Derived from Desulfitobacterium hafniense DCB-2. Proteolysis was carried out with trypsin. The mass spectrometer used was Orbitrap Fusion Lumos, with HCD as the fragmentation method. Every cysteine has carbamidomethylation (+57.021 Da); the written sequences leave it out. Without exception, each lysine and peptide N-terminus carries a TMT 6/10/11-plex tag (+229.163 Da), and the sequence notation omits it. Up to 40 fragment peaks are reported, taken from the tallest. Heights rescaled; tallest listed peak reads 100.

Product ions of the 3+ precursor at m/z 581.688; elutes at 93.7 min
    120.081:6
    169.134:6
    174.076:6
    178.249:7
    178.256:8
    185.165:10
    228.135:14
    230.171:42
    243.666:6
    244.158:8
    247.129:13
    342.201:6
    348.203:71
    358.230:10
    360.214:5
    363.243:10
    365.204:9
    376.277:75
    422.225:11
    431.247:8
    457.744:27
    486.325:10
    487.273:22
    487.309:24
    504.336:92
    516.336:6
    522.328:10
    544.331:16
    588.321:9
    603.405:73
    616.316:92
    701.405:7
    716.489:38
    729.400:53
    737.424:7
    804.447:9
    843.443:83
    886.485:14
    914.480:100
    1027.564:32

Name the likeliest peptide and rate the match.
QEEINALLVQK [99%]

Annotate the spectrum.
- 914.480: b6
- 616.316: b3
- 504.336: y2
- 843.443: b5
- 376.277: y1
- 603.405: y3
- 729.400: b4
- 230.171: tag ion
- 716.489: y4
- 1027.564: b7
- 487.309: y2-NH3
- 487.273: b2
- 228.135: int IN
- 886.485: a6
- 358.230: b1
- 486.325: y2-H2O
- 588.321: a3
- 244.158: y2-NH3++
- 701.405: a4